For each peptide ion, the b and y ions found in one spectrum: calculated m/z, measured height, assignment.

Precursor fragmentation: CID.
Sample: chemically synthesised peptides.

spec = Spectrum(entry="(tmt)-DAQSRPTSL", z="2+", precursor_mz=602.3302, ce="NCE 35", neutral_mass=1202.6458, data=[
    (219.134,50,"y2"),
    (320.182,20,"y3"),
    (330.687,10,"y6^2"),
    (345.197,660,"b1"),
    (394.717,1000,"y7^2"),
    (416.234,190,"b2"),
    (417.234,330,"y4"),
    (442.743,80,"b6^2"),
    (493.267,120,"b7^2"),
    (536.783,310,"b8^2"),
    (544.293,450,"b3"),
    (573.336,110,"y5"),
    (631.325,220,"b4"),
    (660.367,160,"y6"),
    (787.426,220,"b5"),
    (788.426,250,"y7"),
    (859.463,840,"y8")
])

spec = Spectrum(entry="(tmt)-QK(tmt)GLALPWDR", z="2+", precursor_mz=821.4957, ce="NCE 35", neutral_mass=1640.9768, data=[
    (290.146,20,"y2"),
    (358.229,50,"b1"),
    (464.256,30,"y8^2"),
    (476.225,10,"y3"),
    (478.818,120,"b5^2"),
    (535.360,220,"b6^2"),
    (573.278,520,"y4"),
    (583.887,20,"b7^2"),
    (642.885,110,"y9^2"),
    (676.926,40,"b8^2"),
    (686.362,140,"y5"),
    (715.487,160,"b2"),
    (734.440,470,"b9^2"),
    (757.399,500,"y6"),
    (772.508,140,"b3"),
    (870.483,50,"y7"),
    (885.592,130,"b4"),
    (927.505,170,"y8"),
    (956.629,350,"b5"),
    (1069.713,680,"b6"),
    (1166.766,10,"b7"),
    (1284.763,90,"y9"),
    (1352.845,20,"b8"),
    (1467.872,1000,"b9")
])

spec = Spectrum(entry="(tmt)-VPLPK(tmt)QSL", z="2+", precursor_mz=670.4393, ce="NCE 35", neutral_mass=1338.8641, data=[
    (329.239,380,"b1"),
    (401.255,40,"y5^2"),
    (497.347,20,"b5^2"),
    (506.324,70,"y7^2"),
    (539.375,80,"b3"),
    (561.376,60,"b6^2"),
    (604.892,60,"b7^2"),
    (801.503,200,"y5"),
    (914.587,10,"y6"),
    (993.686,10,"b5"),
    (1011.640,1000,"y7")
])

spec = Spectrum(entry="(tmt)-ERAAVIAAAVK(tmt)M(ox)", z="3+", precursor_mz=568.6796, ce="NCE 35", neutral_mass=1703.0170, data=[
    (435.274,273,"b6^2"),
    (470.793,455,"b7^2"),
    (506.311,1000,"b8^2"),
    (515.314,182,"b2"),
    (523.311,546,"y2"),
    (524.325,273,"y8^2"),
    (541.830,909,"b9^2"),
    (591.364,273,"b10^2"),
    (622.380,273,"y3"),
    (693.417,182,"y4"),
    (756.457,91,"b5"),
    (764.454,182,"y5"),
    (769.993,273,"b11^2")
])

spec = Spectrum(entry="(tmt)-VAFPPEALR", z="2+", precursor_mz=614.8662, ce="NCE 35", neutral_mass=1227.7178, data=[
    (175.119,80,"y1"),
    (288.203,70,"y2"),
    (329.239,400,"b1"),
    (341.698,30,"y6^2"),
    (359.240,410,"y3"),
    (400.276,480,"b2"),
    (415.232,10,"y7^2"),
    (450.751,20,"y8^2"),
    (488.283,30,"y4"),
    (547.344,1000,"b3"),
    (585.336,190,"y5"),
    (644.397,60,"b4"),
    (682.388,750,"y6"),
    (741.450,20,"b5"),
    (829.457,420,"y7"),
    (870.492,380,"b6"),
    (900.494,920,"y8"),
    (941.529,290,"b7"),
    (1054.613,340,"b8")
])

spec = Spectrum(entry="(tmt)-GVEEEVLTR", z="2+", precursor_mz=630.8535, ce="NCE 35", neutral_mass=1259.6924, data=[
    (276.167,30,"y2"),
    (287.192,120,"b1"),
    (386.260,130,"b2"),
    (389.251,40,"y3"),
    (487.761,70,"y8^2"),
    (488.319,630,"y4"),
    (515.303,330,"b3"),
    (617.362,350,"y5"),
    (644.345,340,"b4"),
    (746.404,320,"y6"),
    (773.388,1000,"b5"),
    (872.456,720,"b6"),
    (875.447,200,"y7"),
    (974.515,80,"y8"),
    (985.540,400,"b7"),
    (1086.588,210,"b8")
])

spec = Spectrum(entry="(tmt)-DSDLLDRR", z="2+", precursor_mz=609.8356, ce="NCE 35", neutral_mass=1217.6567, data=[
    (175.119,100,"y1"),
    (331.220,580,"y2"),
    (345.197,500,"b1"),
    (394.225,10,"y6^2"),
    (432.229,20,"b2"),
    (437.741,200,"y7^2"),
    (446.247,10,"y3"),
    (522.780,230,"b7^2"),
    (547.256,560,"b3"),
    (559.331,270,"y4"),
    (660.340,20,"b4"),
    (672.415,300,"y5"),
    (773.424,30,"b5"),
    (787.442,10,"y6"),
    (874.474,270,"y7"),
    (888.451,1000,"b6"),
    (1044.552,490,"b7")
])

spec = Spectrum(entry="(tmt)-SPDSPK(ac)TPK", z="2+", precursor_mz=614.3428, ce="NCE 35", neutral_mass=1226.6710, data=[
    (244.166,280,"y2"),
    (317.202,170,"b1"),
    (345.213,100,"y3"),
    (407.719,40,"y7^2"),
    (414.255,20,"b2"),
    (442.240,100,"b6^2"),
    (456.245,70,"y8^2"),
    (492.764,80,"b7^2"),
    (515.319,40,"y4"),
    (529.282,1000,"b3"),
    (541.290,60,"b8^2"),
    (616.314,20,"b4"),
    (699.404,640,"y6"),
    (713.367,50,"b5"),
    (814.430,30,"y7"),
    (883.472,190,"b6"),
    (911.483,260,"y8"),
    (984.520,600,"b7"),
    (1081.573,80,"b8")
])

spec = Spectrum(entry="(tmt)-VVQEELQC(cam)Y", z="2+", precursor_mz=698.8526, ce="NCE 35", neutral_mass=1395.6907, data=[
    (329.239,61,"b1"),
    (342.112,515,"y2"),
    (428.307,76,"b2"),
    (470.170,182,"y3"),
    (556.366,61,"b3"),
    (583.254,106,"y4"),
    (685.408,76,"b4"),
    (712.297,30,"y5"),
    (814.451,273,"b5"),
    (841.340,45,"y6"),
    (927.535,500,"b6"),
    (969.398,61,"y7"),
    (1055.593,1000,"b7"),
    (1068.467,45,"y8"),
    (1215.624,15,"b8")
])

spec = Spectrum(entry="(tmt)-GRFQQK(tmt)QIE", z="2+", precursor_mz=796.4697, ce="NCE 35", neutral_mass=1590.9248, data=[
    (423.743,10,"b5^2"),
    (443.293,70,"b2"),
    (575.327,10,"y7^2"),
    (590.361,30,"b3"),
    (602.372,210,"b6^2"),
    (653.377,60,"y8^2"),
    (666.401,970,"b7^2"),
    (718.420,280,"b4"),
    (722.943,1000,"b8^2"),
    (746.461,130,"y4"),
    (846.478,60,"b5"),
    (874.520,40,"y5"),
    (1002.578,40,"y6"),
    (1149.646,110,"y7"),
    (1203.736,20,"b6"),
    (1305.748,20,"y8")
])

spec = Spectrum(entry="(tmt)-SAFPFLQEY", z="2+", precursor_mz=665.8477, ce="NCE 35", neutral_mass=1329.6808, data=[
    (311.124,179,"y2"),
    (388.239,45,"b2"),
    (439.182,254,"y3"),
    (535.308,1000,"b3"),
    (552.266,105,"y4"),
    (699.335,15,"y5"),
    (779.429,403,"b5"),
    (796.388,642,"y6"),
    (892.513,776,"b6"),
    (943.456,30,"y7"),
    (1020.572,702,"b7"),
    (1149.614,45,"b8")
])

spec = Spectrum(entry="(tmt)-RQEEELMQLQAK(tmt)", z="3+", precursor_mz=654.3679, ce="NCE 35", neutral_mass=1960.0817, data=[
    (224.160,20,"y2^2"),
    (257.669,20,"b2^2"),
    (322.190,70,"b3^2"),
    (344.731,50,"y4^2"),
    (376.276,660,"y1"),
    (386.271,50,"b1"),
    (408.761,20,"y5^2"),
    (447.313,690,"y2"),
    (451.232,210,"b5^2"),
    (474.281,60,"y6^2"),
    (507.775,280,"b6^2"),
    (514.330,30,"b2"),
    (530.823,50,"y7^2"),
    (573.295,500,"b7^2"),
    (575.371,770,"y3"),
    (595.344,50,"y8^2"),
    (637.324,1000,"b8^2"),
    (643.372,260,"b3"),
    (659.866,20,"y9^2"),
    (688.456,400,"y4"),
    (693.866,790,"b9^2"),
    (724.387,30,"y10^2"),
    (757.895,930,"b10^2"),
    (772.415,30,"b4"),
    (788.416,40,"y11^2"),
    (793.414,260,"b11^2"),
    (816.514,200,"y5"),
    (901.458,440,"b5"),
    (947.555,60,"y6"),
    (1014.542,130,"b6"),
    (1060.639,50,"y7"),
    (1145.582,160,"b7"),
    (1189.681,20,"y8"),
    (1273.641,70,"b8"),
    (1386.725,20,"b9")
])

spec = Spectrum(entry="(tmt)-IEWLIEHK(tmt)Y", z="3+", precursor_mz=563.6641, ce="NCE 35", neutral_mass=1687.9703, data=[
    (338.703,535,"y3^2"),
    (343.254,34,"b1"),
    (403.224,155,"y4^2"),
    (459.766,190,"y5^2"),
    (472.297,190,"b2"),
    (516.308,34,"y6^2"),
    (539.339,896,"y2"),
    (575.827,293,"b7^2"),
    (609.348,138,"y7^2"),
    (658.376,379,"b3"),
    (673.869,34,"y8^2"),
    (676.398,689,"y3"),
    (771.460,1000,"b4"),
    (805.441,431,"y4"),
    (884.544,448,"b5"),
    (918.525,86,"y5"),
    (1013.587,465,"b6")
])